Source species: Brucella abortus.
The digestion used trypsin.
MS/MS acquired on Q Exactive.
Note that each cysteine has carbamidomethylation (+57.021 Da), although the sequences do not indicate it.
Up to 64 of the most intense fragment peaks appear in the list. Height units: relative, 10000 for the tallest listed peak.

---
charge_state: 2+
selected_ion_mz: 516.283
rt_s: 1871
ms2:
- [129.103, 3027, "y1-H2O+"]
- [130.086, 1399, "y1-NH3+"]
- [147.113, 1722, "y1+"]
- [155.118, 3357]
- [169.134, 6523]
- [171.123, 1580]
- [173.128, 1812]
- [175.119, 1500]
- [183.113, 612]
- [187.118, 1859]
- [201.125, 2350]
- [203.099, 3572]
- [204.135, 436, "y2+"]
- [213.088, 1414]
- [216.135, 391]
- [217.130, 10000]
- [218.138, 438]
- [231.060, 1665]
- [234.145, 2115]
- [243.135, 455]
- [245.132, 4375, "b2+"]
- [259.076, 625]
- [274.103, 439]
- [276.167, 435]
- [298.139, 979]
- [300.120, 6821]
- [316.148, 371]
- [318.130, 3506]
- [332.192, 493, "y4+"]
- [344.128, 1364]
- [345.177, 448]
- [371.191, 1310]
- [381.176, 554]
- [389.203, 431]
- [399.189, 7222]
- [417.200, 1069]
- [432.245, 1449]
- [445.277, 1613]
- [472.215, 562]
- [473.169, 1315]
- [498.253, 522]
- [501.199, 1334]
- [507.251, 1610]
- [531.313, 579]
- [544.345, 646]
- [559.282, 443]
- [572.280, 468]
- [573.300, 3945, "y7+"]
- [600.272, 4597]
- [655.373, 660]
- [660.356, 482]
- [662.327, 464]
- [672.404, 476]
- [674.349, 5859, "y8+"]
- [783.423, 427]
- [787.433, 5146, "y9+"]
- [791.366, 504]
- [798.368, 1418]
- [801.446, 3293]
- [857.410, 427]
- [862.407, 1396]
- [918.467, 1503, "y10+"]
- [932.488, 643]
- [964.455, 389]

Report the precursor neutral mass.
(m/z − 1.00728) × 2 = 1030.551 Da.

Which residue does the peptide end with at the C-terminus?
Lysine, symbol K.

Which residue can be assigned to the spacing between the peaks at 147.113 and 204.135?
The gap amounts to 57.022; the matching residue is glycine (G) at residue mass 57.021.

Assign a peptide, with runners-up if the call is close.
  IMITGPSGAGK - almost certain
Likely also present: VMEQVGAGIK, charge 2, m/z 516.28; its peaks: y5+ 445.28, y6+ 544.35, y7+ 672.40, y8+ 801.45, y9+ 932.49